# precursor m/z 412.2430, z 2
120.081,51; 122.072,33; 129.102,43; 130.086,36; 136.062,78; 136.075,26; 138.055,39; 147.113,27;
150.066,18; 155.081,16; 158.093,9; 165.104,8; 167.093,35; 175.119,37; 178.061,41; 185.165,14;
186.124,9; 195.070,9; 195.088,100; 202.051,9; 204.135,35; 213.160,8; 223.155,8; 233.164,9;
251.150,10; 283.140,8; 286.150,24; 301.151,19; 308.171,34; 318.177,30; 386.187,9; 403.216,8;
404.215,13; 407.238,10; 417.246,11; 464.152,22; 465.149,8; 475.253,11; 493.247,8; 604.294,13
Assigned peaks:
m/z 147.113: y1 +K
m/z 204.135: y2 +G
m/z 318.177: y3 +N
m/z 417.246: y4 +V
m/z 195.088: b2 +GH
m/z 308.171: b3 +L
m/z 407.238: b4 +V
m/z 129.102: y1-18
m/z 130.086: y1-17
m/z 186.124: y2-18
m/z 301.151: y3-17
m/z 167.093: a2
Peptide call: GHLVVNGK
Match confidence: 99%
Molecular formula: C36H62N12O10
Calculated mass: 822.4712 Da
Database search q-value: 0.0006
Neutral mass: 822.471 Da
Stretches of unproven order: G1-H2

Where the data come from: Species in the dataset: Candida albicans and Proteus mirabilis HI4320. Sample details: strain: HI4320; medium: KBM cell culture medium; treatment: none (unconditioned medium); time: 5 h. Digestion was done with trypsin. MS used: Q Exactive HF.